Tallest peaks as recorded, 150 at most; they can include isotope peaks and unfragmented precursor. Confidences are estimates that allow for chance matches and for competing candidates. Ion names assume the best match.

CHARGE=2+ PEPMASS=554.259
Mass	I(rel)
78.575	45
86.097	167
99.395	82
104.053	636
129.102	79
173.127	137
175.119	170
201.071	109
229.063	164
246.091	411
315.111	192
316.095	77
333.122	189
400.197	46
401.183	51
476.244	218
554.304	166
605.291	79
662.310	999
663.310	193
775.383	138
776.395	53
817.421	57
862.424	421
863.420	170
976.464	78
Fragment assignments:
- 86.10: immonium L/I
- 104.05: immonium M
- 175.12: y1
- 229.06: b2-NH3
- 246.09: b2
- 315.11: b3-H2O
- 316.10: b3-NH3
- 333.12: b3
- 476.24: y4
- 605.29: y5
- 662.31: y6
- 663.31: y6 isotope
- 775.38: y7
- 862.42: y8
- 863.42: y8 isotope
- 976.46: y9
Best match: MNSLGETAER
Confidence in the match: 0.99
Theoretical neutral mass: 1106.5026 Da
Bonds covered: 7 of 9
Precursor neutral mass: 1106.503 Da
Residues the ladder does not order: T7-E9

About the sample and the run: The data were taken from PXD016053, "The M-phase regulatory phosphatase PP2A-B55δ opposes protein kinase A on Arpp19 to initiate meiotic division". The biological source of the sample is Xenopus laevis. enzyme=trypsin. Mass spectrometer used: Q Exactive Plus.